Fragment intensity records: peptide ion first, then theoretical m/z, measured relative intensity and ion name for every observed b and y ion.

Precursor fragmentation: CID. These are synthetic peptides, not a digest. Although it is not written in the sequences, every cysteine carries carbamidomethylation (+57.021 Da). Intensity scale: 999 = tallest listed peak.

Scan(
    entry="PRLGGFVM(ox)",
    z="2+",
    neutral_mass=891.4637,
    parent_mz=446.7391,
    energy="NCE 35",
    peaks={166.053: (450, "y1"), 254.161: (90, "b2"), 265.122: (190, "y2"), 314.682: (20, "b6^2"), 364.216: (90, "b7^2"), 367.245: (20, "b3"), 412.190: (20, "y3"), 424.267: (50, "b4"), 469.212: (10, "y4"), 481.288: (40, "b5"), 526.233: (10, "y5"), 628.357: (320, "b6"), 639.317: (80, "y6"), 727.425: (999, "b7")}
)

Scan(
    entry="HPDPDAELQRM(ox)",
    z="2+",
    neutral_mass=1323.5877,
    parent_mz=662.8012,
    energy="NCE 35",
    peaks={235.119: (444, "b2"), 350.146: (222, "b3"), 488.232: (222, "y8^2"), 545.745: (74, "y9^2"), 562.226: (185, "b5"), 563.297: (185, "y4"), 580.278: (74, "b10^2"), 594.272: (888, "y10^2"), 763.377: (259, "y6"), 975.456: (999, "y8"), 1090.483: (518, "y9"), 1187.536: (74, "y10")}
)

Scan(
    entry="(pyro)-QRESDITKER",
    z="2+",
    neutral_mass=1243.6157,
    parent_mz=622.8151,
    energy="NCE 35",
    peaks={175.119: (20, "y1"), 268.140: (110, "b2"), 304.162: (50, "y2"), 381.211: (20, "y6^2"), 397.183: (40, "b3"), 424.727: (10, "y7^2"), 432.257: (50, "y3"), 484.215: (20, "b4"), 489.249: (10, "y8^2"), 533.304: (110, "y4"), 535.759: (50, "b9^2"), 599.242: (999, "b5"), 646.388: (829, "y5"), 712.326: (60, "b6"), 761.415: (50, "y6"), 813.374: (70, "b7"), 848.447: (110, "y7"), 941.469: (140, "b8"), 977.490: (170, "y8"), 1070.511: (140, "b9")}
)

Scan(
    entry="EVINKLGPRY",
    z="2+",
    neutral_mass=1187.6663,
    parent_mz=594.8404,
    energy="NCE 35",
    peaks={182.081: (20, "y1"), 229.118: (100, "b2"), 338.182: (40, "y2"), 342.202: (30, "b3"), 367.221: (40, "y6^2"), 377.727: (40, "b7^2"), 424.243: (140, "y7^2"), 435.235: (160, "y3"), 456.245: (40, "b4"), 480.785: (330, "y8^2"), 492.257: (999, "y4"), 504.303: (589, "b9^2"), 530.319: (170, "y9^2"), 584.340: (60, "b5"), 605.341: (649, "y5"), 697.424: (180, "b6"), 733.436: (190, "y6"), 754.446: (50, "b7"), 847.478: (290, "y7"), 960.562: (140, "y8"), 1007.600: (20, "b9")}
)

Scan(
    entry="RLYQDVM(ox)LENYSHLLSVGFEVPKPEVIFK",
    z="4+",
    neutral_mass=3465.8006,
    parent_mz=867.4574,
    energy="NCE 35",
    peaks={294.181: (68, "y2"), 366.718: (23, "y6^2"), 388.208: (23, "b6^2"), 407.265: (68, "y3"), 430.766: (45, "y7^2"), 433.256: (68, "b3"), 461.726: (68, "b7^2"), 479.292: (182, "y8^2"), 506.334: (68, "y4"), 518.268: (68, "b8^2"), 525.964: (45, "y14^3"), 528.826: (114, "y9^2"), 561.314: (45, "b4"), 563.659: (23, "y15^3"), 582.790: (91, "b9^2"), 593.348: (45, "y10^2"), 601.354: (45, "y16^3"), 631.317: (45, "b15^3"), 635.376: (68, "y5"), 639.811: (91, "b10^2"), 647.040: (68, "y17^3"), 660.328: (68, "b16^3"), 666.882: (91, "y11^2"), 676.341: (363, "b5"), 693.351: (68, "b17^3"), 695.392: (136, "y12^2"), 712.358: (114, "b18^3"), 721.343: (182, "b11^2"), 730.405: (114, "y19^3"), 732.429: (386, "y6"), 744.927: (114, "y13^2"), 761.381: (114, "b19^3"), 764.859: (114, "b12^2"), 768.419: (250, "y20^3"), 775.410: (204, "b6"), 788.443: (295, "y14^2"), 804.395: (114, "b20^3"), 811.434: (250, "y21^3"), 833.388: (250, "b13^2"), 837.418: (182, "b21^3"), 844.985: (522, "y15^2"), 849.128: (590, "y22^3"), 889.930: (204, "b14^2"), 901.527: (272, "y16^2"), 912.467: (23, "b23^3"), 922.445: (204, "b7"), 931.163: (250, "y24^3"), 944.818: (91, "b24^3"), 946.472: (454, "b15^2"), 957.577: (999, "y8"), 970.056: (204, "y17^2"), 987.832: (182, "b25^3"), 989.988: (136, "b16^2"), 1012.191: (114, "y26^3"), 1013.572: (386, "y18^2"), 1020.855: (182, "b26^3"), 1035.529: (272, "b8"), 1039.522: (204, "b17^2"), 1056.645: (159, "y9"), 1058.550: (159, "b27^3"), 1066.546: (136, "y27^3"), 1068.033: (250, "b18^2"), 1095.104: (182, "y19^2"), 1104.240: (114, "y28^3"), 1107.572: (136, "b28^3"), 1141.567: (250, "b19^2"), 1152.125: (204, "y20^2"), 1164.572: (227, "b9"), 1185.688: (136, "y10"), 1206.089: (726, "b20^2"), 1216.647: (136, "y21^2"), 1255.623: (590, "b21^2"), 1273.189: (68, "y22^2"), 1278.615: (91, "b10"), 1304.149: (45, "b22^2"), 1332.756: (23, "y11"), 1346.706: (45, "y23^2"), 1368.197: (23, "b23^2"), 1389.778: (45, "y12"), 1441.678: (68, "b11"), 1528.710: (23, "b12")}
)

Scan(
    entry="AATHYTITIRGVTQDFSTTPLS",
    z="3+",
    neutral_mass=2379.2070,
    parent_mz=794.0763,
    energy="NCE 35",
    peaks={316.187: (160, "y3"), 417.234: (30, "y4"), 564.812: (10, "b10^2"), 605.314: (20, "y6"), 642.857: (40, "b12^2"), 693.380: (20, "b13^2"), 757.410: (30, "b14^2"), 814.923: (40, "b15^2"), 868.465: (20, "y16^2"), 888.457: (140, "b16^2"), 931.973: (110, "b17^2"), 982.497: (120, "b18^2"), 1033.021: (999, "b19^2"), 1138.089: (10, "b21^2")}
)

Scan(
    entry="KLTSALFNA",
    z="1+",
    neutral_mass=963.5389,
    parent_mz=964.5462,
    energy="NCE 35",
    peaks={343.234: (20, "b3"), 351.166: (20, "y3"), 430.266: (20, "b4"), 501.303: (140, "b5"), 535.287: (20, "y5"), 614.387: (529, "b6"), 622.320: (30, "y6"), 723.367: (60, "y7"), 761.456: (999, "b7"), 836.451: (30, "y8"), 875.499: (619, "b8")}
)

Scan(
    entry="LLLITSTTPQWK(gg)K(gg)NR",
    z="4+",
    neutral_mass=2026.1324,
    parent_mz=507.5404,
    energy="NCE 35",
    peaks={227.175: (350, "b2"), 289.162: (10, "y2"), 340.259: (60, "b3"), 363.197: (60, "y6^3"), 387.222: (20, "y4^2"), 395.548: (260, "y7^3"), 429.230: (90, "y8^3"), 453.344: (50, "b4"), 462.913: (50, "y9^3"), 480.262: (40, "y5^2"), 491.923: (260, "y10^3"), 525.606: (60, "y11^3"), 531.300: (30, "y3"), 544.291: (20, "y6^2"), 554.391: (30, "b5"), 563.301: (120, "y12^3"), 580.333: (50, "b13^3"), 592.818: (779, "y7^2"), 600.995: (999, "y13^3"), 638.690: (80, "y14^3"), 641.423: (10, "b6"), 643.342: (250, "y8^2"), 693.865: (100, "y9^2"), 737.381: (70, "y10^2"), 742.471: (10, "b7"), 787.905: (180, "y11^2"), 844.447: (20, "y12^2")}
)